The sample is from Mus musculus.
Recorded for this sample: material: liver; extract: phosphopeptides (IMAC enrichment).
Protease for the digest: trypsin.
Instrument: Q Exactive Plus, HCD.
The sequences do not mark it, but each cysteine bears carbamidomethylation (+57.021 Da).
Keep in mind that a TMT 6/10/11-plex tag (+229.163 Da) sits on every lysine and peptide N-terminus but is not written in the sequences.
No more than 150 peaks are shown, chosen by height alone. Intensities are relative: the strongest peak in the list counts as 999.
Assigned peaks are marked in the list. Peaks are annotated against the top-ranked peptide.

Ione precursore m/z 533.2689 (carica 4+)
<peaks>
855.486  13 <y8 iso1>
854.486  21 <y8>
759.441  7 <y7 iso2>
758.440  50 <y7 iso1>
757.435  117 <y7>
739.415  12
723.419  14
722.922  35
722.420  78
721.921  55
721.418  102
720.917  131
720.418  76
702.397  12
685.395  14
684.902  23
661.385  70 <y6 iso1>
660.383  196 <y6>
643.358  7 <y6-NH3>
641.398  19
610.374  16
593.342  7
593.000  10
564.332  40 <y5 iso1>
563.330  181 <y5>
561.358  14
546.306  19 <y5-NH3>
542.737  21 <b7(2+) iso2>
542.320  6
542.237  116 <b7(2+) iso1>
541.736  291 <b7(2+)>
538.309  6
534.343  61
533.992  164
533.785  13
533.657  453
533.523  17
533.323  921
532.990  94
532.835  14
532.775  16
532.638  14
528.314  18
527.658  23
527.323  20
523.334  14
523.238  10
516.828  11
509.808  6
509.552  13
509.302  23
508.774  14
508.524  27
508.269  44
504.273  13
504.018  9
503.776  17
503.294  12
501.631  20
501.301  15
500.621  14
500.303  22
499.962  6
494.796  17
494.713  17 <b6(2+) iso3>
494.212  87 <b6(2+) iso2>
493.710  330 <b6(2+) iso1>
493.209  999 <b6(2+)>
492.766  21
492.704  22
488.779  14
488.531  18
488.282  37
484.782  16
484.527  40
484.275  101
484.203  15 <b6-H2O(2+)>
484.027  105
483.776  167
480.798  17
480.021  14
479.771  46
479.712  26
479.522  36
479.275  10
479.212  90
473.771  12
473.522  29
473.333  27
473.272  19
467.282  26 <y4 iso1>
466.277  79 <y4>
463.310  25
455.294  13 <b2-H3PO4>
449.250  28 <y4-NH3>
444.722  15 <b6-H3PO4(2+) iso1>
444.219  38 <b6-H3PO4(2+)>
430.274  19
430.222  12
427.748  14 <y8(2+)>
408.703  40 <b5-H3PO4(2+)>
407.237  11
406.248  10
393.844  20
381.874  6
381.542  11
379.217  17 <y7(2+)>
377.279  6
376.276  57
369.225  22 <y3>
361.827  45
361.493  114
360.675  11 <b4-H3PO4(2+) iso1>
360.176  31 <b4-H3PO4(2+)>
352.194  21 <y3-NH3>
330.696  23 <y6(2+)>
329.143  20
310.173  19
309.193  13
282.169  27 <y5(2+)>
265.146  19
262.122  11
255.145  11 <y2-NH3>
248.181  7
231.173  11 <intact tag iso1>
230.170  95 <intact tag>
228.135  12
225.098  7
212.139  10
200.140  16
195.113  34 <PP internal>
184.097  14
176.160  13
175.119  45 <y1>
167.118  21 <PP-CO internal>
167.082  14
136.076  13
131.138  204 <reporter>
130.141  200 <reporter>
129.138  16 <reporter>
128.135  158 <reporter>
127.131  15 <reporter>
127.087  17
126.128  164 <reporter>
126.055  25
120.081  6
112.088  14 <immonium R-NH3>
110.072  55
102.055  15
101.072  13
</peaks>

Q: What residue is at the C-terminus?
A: It is arginine (R).

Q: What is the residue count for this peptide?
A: 17 residues.

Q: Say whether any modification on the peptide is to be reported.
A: Yes, the following: phosphorylation on S2 and phosphorylation on S4.

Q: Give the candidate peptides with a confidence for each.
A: RS[+79.9663]PS[+79.9663]PAPPPPPPPPPPR
Confidence: 99%
Lower-ranked matches: none found

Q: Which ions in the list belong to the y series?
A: y1, y3, y4, y5, y6, y7 and y8.